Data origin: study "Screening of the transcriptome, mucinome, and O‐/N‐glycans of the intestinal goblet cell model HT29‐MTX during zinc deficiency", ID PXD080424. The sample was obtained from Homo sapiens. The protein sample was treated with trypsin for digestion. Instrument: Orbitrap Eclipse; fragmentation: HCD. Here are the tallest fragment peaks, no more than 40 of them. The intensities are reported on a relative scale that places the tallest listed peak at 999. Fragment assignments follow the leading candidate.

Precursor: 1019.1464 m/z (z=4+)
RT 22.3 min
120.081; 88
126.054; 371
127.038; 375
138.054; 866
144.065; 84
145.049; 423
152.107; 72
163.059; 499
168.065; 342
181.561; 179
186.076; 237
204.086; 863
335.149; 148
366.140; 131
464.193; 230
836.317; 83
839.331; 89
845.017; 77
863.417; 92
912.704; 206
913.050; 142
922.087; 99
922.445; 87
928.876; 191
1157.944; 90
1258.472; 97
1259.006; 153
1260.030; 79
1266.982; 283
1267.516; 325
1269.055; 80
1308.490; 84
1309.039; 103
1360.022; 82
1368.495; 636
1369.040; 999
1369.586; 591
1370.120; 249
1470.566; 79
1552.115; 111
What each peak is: y2 at 335.149; y3 at 464.193; y6 at 863.417; y15(2+) at 928.876; ox HexNAc fragment at 138.054; ox HexNAc fragment at 144.065; ox HexNAc-2H2O at 168.065; ox HexNAc-H2O at 186.076; ox HexNAc at 204.086; ox HexHexNAc at 366.140; Y0(3+) at 845.017; Y1(3+) at 912.704; immonium F at 120.081
Leading candidate: FAN(HexNAc2Hex7)NTEGQC(cam)GTC(cam)TNDRKDEC(cam)R (prob. 90%)
Molecular formula: C154H249N37O85S3
Calculated mass: 4072.5461 Da
Mass error: +2.5 ppm
Intensity explained: 36%
From protein: Mucin-5AC (MUC5AC, P98088)
Protein positions: 5055-5075
Protein's organism: Homo sapiens
Order not shown by the fragments: F1-E6, G7-D15, R16-D18, C20-R21